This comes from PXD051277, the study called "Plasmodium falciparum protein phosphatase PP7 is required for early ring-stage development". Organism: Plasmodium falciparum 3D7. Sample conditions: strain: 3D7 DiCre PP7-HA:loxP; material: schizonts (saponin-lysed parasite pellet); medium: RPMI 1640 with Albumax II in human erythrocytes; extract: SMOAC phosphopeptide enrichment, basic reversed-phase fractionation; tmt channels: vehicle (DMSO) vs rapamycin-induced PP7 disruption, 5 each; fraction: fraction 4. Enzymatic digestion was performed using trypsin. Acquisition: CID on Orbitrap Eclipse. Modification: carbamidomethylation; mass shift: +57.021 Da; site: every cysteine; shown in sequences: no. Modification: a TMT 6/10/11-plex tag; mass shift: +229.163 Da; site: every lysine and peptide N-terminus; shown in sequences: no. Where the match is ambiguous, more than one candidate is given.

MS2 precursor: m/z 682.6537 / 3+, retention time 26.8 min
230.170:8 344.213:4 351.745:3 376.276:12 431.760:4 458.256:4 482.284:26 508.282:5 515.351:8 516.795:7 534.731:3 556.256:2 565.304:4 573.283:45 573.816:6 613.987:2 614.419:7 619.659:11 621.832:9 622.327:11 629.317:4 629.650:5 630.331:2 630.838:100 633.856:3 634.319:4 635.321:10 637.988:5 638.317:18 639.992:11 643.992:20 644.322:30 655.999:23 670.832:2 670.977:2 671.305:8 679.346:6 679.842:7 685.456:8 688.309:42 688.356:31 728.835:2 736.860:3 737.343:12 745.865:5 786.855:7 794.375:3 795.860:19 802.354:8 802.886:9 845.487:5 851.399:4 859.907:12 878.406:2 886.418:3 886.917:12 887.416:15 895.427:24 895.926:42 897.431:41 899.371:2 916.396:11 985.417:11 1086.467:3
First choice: NNDDNNS(+79.97)TCAVRK - 95%
Theoretical neutral mass: 2044.9403 Da
Error: -0.5 ppm
Matched intensity: 50%
Cleavages seen: 10 of 12
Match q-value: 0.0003
From protein: Regulator of chromosome condensation, putative (PF3D7_0418600, Q8I1Q1)
Location: 1695-1707
Protein's organism: Plasmodium falciparum
Precursor neutral mass: 2044.939 Da
Order taken from the database: A10-R12
Identified fragments:
230.170  tag ion
344.213  b1
351.745  y4++
376.276  y1
431.760  y5++
458.256  b2
482.284  y6++
515.351  y2-NH3
516.795  y7-H3PO4++
556.256  b3-NH3
573.283  b3
573.816  y8-H3PO4++
614.419  y3-NH3
630.838  y9-H3PO4++
685.456  y4-NH3
688.309  b4
688.356  y10-H3PO4++
737.343  y10++
745.865  y11-H3PO4++
786.855  b12-H3PO4++
802.354  b5
802.886  y12-H3PO4++
845.487  y5-NH3
899.371  b6-NH3
916.396  b6
985.417  b7-H3PO4
1086.467  b8-H3PO4